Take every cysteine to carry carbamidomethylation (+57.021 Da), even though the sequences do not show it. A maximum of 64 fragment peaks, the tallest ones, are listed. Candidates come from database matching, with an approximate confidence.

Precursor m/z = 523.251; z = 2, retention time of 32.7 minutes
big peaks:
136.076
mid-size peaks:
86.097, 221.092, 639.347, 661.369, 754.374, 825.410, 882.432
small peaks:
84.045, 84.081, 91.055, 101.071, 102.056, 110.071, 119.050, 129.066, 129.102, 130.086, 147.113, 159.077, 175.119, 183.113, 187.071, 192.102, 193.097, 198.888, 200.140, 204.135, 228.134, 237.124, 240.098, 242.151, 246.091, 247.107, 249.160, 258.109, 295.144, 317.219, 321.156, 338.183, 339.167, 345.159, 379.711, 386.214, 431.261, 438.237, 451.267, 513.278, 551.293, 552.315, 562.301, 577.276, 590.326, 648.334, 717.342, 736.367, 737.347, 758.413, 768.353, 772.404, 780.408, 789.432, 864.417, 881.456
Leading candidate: YGAN[+0.9840]STIYR
Confidence: 99%
Modifications: deamidation on N4
Molecular formula: C46H68N12O16
Share of listed intensity explained: 64%
Bond coverage: 8 of 8
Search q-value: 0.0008
Protein match: S46 family peptidase (FUT82_12200, A0A0B7GRI3)
Residues: 205-213
Neutral mass: 1044.487 Da
Order not fixed by the main ion series: none
What each peak is: 175.119: y1, 338.183: y2, 451.267: y3, 552.315: y4, 639.347: y5, 754.374: y6, 825.410: y7, 882.432: y8, 221.092: b2, 321.156: y2-NH3, 736.367: y6-H2O, 737.347: y6-NH3, 864.417: y8-H2O, 193.097: a2, 101.071: internal-GA-CO, 129.066: internal-GA, 159.077: internal-AN[+0.9840]-CO, 187.071: internal-AN[+0.9840], 86.097: imm(L/I), 136.076: imm(Y)

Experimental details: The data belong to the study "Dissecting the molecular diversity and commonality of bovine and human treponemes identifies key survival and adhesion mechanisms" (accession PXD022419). Conditions of this sample: organism: Treponema phagedenis; material: cell pellet. Digestion of the proteins employed trypsin. Tandem mass spectra were obtained on Q Exactive.